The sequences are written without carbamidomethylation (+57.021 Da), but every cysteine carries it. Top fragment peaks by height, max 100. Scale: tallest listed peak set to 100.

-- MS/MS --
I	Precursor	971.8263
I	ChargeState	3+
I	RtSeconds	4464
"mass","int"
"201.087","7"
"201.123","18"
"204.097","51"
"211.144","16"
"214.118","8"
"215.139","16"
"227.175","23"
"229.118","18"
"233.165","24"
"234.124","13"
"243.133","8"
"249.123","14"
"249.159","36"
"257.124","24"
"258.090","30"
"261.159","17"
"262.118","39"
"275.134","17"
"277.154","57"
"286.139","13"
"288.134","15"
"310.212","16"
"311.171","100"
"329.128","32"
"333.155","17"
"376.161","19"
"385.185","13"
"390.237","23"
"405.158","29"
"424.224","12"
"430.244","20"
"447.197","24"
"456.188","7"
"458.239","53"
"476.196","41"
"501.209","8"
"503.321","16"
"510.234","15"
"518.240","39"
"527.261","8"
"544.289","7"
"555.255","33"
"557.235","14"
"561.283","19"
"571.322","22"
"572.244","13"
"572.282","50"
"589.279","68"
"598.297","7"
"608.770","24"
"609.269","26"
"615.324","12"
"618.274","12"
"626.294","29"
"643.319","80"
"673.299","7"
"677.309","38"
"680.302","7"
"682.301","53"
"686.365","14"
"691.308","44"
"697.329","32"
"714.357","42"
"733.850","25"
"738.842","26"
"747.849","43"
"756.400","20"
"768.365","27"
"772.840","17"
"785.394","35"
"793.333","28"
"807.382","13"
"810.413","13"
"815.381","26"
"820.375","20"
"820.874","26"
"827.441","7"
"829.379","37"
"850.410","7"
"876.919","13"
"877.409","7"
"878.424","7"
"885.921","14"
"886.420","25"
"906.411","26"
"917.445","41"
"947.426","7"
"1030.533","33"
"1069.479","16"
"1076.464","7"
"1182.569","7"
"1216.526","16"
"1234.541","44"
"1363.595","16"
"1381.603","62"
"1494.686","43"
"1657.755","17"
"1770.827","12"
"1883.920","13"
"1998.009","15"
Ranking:
1) APCFIKDDEGTFIYLILPVNFNAAAN, 0.99
Monoisotopic mass: 2912.4419 Da
Error: +5.2 ppm
Explained intensity: 59%
Residues the ladder does not order: A1-C3, K6-D8, G10-T11, P18-A23, A25-N26
Fragment ions: 204.097 is y2 | 275.134 is y3 | 917.445 is y9 | 1030.533 is y10 | 329.128 is b3 | 476.196 is b4 | 589.279 is b5 | 947.426 is b8 | 1076.464 is b9 | 1234.541 is b11 | 1381.603 is b12 | 691.308 is b12²⁺ | 1494.686 is b13 | 747.849 is b13²⁺ | 1657.755 is b14 | 829.379 is b14²⁺ | 1770.827 is b15 | 885.921 is b15²⁺ | 1883.920 is b16 | 257.124 is y3-H2O | 815.381 is b7-NH3 | 1216.526 is b11-H2O | 608.770 is b11-H2O²⁺ | 1363.595 is b12-H2O | 682.301 is b12-H2O²⁺ | 738.842 is b13-H2O²⁺ | 820.375 is b14-H2O²⁺ | 820.874 is b14-NH3²⁺ | 876.919 is b15-H2O²⁺ | 877.409 is b15-NH3²⁺ | 561.283 is a5 | 214.118 is int(AAA) | 310.212 is int(LPV) | 311.171 is int(PVN) | 333.155 is int(FNA) | 376.161 is int(NFN) | 390.237 is int(IYL) | 405.158 is int(PCF) | 424.224 is int(FIY) | 447.197 is int(NFNA) | 458.239 is int(PVNF) | 503.321 is int(IYLI) | 518.240 is int(PCFI) | 572.282 is int(PVNFN) | 643.319 is int(PVNFNA) | 609.269 is b11-H2O²⁺ iso1 | 886.420 is b15²⁺ iso1

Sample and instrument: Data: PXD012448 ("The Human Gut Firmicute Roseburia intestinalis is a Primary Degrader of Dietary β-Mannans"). Organism(s): Roseburia intestinalis L1-82. Experimental condition: strain: L1-82; genome: PRJNA30005; medium: YCFA with 0.5% glucose; time: mid-exponential phase. The proteins were cleaved with trypsin. Instrument: Q Exactive (fragmentation by HCD).